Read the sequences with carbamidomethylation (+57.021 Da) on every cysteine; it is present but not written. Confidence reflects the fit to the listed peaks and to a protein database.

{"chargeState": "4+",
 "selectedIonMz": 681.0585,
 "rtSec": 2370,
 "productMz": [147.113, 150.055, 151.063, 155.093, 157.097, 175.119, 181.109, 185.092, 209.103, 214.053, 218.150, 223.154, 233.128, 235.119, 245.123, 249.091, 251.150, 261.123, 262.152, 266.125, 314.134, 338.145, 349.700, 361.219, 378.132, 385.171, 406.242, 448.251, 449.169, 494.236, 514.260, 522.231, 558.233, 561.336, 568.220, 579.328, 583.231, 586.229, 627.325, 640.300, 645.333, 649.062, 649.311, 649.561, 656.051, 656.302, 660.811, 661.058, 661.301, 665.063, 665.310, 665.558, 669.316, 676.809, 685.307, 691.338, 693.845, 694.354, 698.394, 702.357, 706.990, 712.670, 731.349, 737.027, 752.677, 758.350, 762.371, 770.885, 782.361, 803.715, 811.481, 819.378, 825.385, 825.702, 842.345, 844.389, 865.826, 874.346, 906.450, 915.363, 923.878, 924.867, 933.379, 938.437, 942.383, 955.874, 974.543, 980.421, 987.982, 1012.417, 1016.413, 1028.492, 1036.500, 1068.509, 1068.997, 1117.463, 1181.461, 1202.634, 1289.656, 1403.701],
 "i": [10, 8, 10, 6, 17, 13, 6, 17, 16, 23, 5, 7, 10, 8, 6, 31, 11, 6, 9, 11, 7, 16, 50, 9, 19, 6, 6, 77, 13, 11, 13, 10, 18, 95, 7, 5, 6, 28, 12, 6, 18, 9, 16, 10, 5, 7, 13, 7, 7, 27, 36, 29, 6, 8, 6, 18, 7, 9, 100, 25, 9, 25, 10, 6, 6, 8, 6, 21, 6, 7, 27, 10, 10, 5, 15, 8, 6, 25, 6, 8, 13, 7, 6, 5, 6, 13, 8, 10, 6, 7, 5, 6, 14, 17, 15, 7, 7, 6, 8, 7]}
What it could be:
- TM(+15.99)EAHPYSTM(+15.99)HNSNNYLHLSVSR (99%)
Modifications: oxidation on M2 and oxidation on M10
Theoretical neutral mass: 2720.2071 Da
Mass error: -0.8 ppm
Matched intensity: 72%
Bonds covered: 18 of 22
Protein's organism: Mus musculus
Neutral mass: 2720.205 Da
Stretches of unproven order: T1-M2, P6-Y7, T9-M10
Peak assignments: 175.119 (y1), 262.152 (y2), 361.219 (y3), 448.251 (y4), 561.336 (y5), 698.394 (y6), 349.700 (y6++), 811.481 (y7), 406.242 (y7++), 974.543 (y8), 1202.634 (y10), 1289.656 (y11), 645.333 (y11++), 1403.701 (y12), 702.357 (y12++), 770.885 (y13++), 514.260 (y13+++), 938.437 (y16++), 1068.509 (y18++), 712.670 (y18+++), 758.350 (y19+++), 249.091 (b2), 378.132 (b3), 449.169 (b4), 586.229 (b5), 933.379 (b8), 1181.461 (b10), 874.346 (b15++), 583.231 (b15+++), 955.874 (b16++), 1012.417 (b17++), 245.123 (y2-NH3), 693.845 (y12-NH3++), 762.371 (y13-NH3++), 1036.500 (y18-CH4SO++), 185.092 (b2-CH4SO), 314.134 (b3-CH4SO), 385.171 (b4-CH4SO), 522.231 (b5-CH4SO), 568.220 (b5-H2O), 915.363 (b8-H2O), 1016.413 (b9-H2O), 1117.463 (b10-CH4SO), 865.826 (b15-NH3++), 558.233 (a5), 665.063 (prec-CH4SO++++), 676.809 (prec-NH3++++), 181.109 (internal AH-CO), 209.103 (internal AH), 223.154 (internal LH-CO), 233.128 (internal PY-CO), 235.119 (internal HP), 251.150 (internal LH), 261.123 (internal PY), 338.145 (internal EAH), 665.310 (prec-CH4SO++++ isotope), 665.558 (prec-CH4SO++++ 2nd isotope)

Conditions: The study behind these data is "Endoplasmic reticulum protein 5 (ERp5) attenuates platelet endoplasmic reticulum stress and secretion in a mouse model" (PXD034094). In terms of species, the sample is from Mus musculus. Recorded for this sample: genotype: wild type; material: platelet releasate; treatment: thrombin 0.5 U/ml; time: 5 min; sex: male. Cleavage enzyme: trypsin. Which instrument and fragmentation? Q Exactive HF and HCD.